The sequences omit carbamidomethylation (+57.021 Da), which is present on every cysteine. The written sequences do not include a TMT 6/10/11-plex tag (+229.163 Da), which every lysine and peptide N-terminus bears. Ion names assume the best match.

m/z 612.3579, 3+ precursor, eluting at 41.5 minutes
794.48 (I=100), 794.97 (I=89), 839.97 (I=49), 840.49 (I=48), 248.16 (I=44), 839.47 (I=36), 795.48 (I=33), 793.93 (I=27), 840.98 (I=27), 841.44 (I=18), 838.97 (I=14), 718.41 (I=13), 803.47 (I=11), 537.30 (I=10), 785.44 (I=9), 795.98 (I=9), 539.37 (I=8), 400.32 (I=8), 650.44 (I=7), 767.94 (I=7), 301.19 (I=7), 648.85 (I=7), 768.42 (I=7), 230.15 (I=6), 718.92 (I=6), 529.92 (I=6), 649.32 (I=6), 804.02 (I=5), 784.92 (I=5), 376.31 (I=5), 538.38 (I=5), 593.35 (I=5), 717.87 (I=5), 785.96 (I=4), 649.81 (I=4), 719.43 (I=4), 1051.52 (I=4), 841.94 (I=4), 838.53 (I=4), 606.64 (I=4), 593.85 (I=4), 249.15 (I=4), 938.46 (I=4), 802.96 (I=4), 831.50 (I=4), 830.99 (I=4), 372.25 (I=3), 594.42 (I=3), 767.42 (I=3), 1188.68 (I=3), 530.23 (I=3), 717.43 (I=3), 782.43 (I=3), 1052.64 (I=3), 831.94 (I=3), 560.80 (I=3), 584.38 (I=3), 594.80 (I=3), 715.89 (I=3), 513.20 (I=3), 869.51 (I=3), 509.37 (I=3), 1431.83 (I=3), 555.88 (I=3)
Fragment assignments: 794.97 [b13^2] | 537.30 [y5 or b3] | 650.44 [y6] | 830.99 [b14^2] | 584.38 [b9-H2O^2] | 509.37 [a3]
Leading candidate: IPPPELPPDLPPPAR
How sure: 0.50
Alternative assignments: something else (0.50)

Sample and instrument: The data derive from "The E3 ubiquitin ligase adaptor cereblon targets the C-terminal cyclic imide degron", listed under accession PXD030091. The study's record names Homo sapiens and Bos taurus. The sample: material: eye lens; extract: tryptic peptides, high-pH reversed-phase fraction; fraction: 4. Protein digestion was performed with trypsin. The measurements used Orbitrap Fusion Lumos as the mass spectrometer and CID for fragmentation. Low-resolution MS/MS; allow 0.5 m/z on fragment masses.